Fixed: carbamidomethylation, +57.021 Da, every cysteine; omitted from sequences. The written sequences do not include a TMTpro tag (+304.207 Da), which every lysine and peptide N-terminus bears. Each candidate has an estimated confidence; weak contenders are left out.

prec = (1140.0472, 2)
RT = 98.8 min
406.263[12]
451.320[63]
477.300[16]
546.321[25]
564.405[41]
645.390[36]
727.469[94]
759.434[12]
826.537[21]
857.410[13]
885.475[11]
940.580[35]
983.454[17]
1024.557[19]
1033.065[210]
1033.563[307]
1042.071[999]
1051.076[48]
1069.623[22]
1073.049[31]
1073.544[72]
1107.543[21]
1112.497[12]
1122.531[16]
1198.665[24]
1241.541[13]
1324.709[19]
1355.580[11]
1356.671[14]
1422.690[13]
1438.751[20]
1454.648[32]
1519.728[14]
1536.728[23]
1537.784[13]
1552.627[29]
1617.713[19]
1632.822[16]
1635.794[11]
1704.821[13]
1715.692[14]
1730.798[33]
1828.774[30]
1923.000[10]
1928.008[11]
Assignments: b1+ (406.263), y1+ (451.320), b2+ (477.300), b3-H3PO4+ (546.321), y2+ (564.405), b4-H3PO4+ (645.390), y3+ (727.469), b5-H3PO4+ (759.434), y4+ (826.537), b5+ (857.410), y5+ (940.580), b7-H3PO4+ (983.454), y6+ (1069.623), b8-H3PO4+ (1112.497), y7+ (1198.665), b9-H3PO4+ (1241.541), y9-H3PO4+ (1324.709), b10-H3PO4+ (1355.580), y9+ (1422.690), y10-H3PO4+ (1438.751), b11-H3PO4+ (1454.648), y10+ (1536.728), b11+ (1552.627), b12-H3PO4+ (1617.713), y11+ (1635.794), y12-H3PO4+ (1704.821), b12+ (1715.692), b13-H3PO4+ (1730.798), b13+ (1828.774)
Ranking: {"TAS[+79.9663]VNGS[+79.9663]EENVYLK": "99%"}
Monoisotopic mass: 2278.0781 Da; Matched intensity: 28%; Backbone bonds with an ion: 12 of 13; From protein: Uncharacterized protein (PF3D7_1140400, Q8IHW1); Residues: 11-24; Organism: Plasmodium falciparum; Order not shown by the fragments: G6-S7

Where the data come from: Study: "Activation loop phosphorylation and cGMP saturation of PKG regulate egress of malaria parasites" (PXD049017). The sample was obtained from Plasmodium falciparum 3D7. Sample conditions: strain: 3D7; material: schizonts; treatment: compound 2 for 2 h then washout for 15 min; extract: phosphopeptides (SMOAC TiO2 and Fe-NTA), high pH reversed-phase fraction; tmt mix: PKG-GFP control, pkg T695A and pkg T695E lines (rapamycin treated), 3 biological x 2 technical replicates; fraction: 4. Proteolysis was carried out with trypsin. The peptide ions were fragmented by CID; the mass spectrometer was Orbitrap Eclipse.